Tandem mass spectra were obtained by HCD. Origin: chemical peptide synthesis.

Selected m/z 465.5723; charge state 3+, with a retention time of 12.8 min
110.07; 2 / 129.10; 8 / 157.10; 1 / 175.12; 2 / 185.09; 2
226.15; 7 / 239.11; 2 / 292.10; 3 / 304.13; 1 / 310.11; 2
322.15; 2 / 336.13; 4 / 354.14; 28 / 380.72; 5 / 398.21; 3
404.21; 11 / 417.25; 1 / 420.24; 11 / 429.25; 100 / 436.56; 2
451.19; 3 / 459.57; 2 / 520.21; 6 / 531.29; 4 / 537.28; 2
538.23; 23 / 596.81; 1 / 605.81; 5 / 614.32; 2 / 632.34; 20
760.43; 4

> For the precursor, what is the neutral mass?
It is 1393.695 Da, since (m/z − 1.00728) × 3 gives that value.

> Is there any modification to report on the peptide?
No, none to report.

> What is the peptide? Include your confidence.
SPHTDPKTNLER (99%)

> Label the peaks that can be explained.
| m/z | ion |
|---|---|
| 110.07 | Imm-H |
| 157.10 | a2 |
| 175.12 | y1 |
| 185.09 | b2 |
| 226.15 | int(PK) |
| 239.11 | int(HT) |
| 322.15 | b3 |
| 336.13 | int(HTD-H2O) |
| 354.14 | int(HTD) |
| 380.72 | y6++ |
| 404.21 | y10+++ |
| 417.25 | y3 |
| 420.24 | y7-H2O++ |
| 429.25 | y7++ |
| 436.56 | y11+++ |
| 451.19 | int(PHTD) |
| 459.57 | precursor-H2O+++ |
| 520.21 | b5-H2O |
| 531.29 | y4 |
| 537.28 | y9++ |
| 538.23 | b5 |
| 596.81 | y10-H2O++ |
| 605.81 | y10++ |
| 614.32 | y5-H2O |
| 632.34 | y5 |
| 760.43 | y6 |